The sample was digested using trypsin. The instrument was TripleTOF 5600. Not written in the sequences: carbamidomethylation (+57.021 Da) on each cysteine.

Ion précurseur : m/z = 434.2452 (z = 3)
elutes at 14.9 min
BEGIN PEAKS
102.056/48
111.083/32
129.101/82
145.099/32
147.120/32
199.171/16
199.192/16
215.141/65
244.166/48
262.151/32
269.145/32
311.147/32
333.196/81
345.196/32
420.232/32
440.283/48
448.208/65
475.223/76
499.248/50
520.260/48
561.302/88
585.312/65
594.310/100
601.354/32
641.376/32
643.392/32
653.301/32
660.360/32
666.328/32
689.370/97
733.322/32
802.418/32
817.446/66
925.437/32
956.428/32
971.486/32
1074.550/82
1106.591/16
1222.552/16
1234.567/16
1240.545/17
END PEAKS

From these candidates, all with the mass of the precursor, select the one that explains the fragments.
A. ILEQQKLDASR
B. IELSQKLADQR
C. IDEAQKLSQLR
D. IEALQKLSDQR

Option A. Matched b and y ion counts: 6 for A, 0 for B, 0 for C and 0 for D.

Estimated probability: 99%
What each peak is: E immonium 102.06, y2 262.15, y6^2 345.20, y4 448.21, internal LEQQ 499.25, y5 561.30, y10-H2O^2 585.31, y10^2 594.31, y7 817.45, y9 1074.55